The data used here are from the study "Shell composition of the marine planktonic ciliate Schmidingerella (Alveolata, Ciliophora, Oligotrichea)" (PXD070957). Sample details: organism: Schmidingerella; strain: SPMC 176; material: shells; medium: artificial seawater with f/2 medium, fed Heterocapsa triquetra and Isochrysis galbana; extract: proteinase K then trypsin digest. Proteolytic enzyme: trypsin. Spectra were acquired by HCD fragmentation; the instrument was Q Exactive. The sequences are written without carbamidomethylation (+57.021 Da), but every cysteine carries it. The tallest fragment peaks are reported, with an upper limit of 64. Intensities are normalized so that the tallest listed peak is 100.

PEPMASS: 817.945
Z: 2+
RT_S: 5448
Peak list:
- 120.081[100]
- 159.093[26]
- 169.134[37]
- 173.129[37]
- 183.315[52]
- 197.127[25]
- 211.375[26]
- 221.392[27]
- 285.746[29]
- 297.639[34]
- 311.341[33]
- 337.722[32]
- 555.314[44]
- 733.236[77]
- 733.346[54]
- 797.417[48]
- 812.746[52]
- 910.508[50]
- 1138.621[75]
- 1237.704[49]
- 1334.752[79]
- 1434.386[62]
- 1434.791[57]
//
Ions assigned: y6 (797.42) | y7 (910.51) | y9 (1138.62) | y10 (1237.70) | y11 (1334.75) | imm W (159.09)
ID: VSNPVDILTYVTWK
Confidence in the match: 90%
Modifications: none
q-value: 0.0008
Observed mass: 1633.875 Da
Termini: one end was not made by the enzyme
Residues whose order the peaks leave open: V1-N3, D6-I7, T9-K14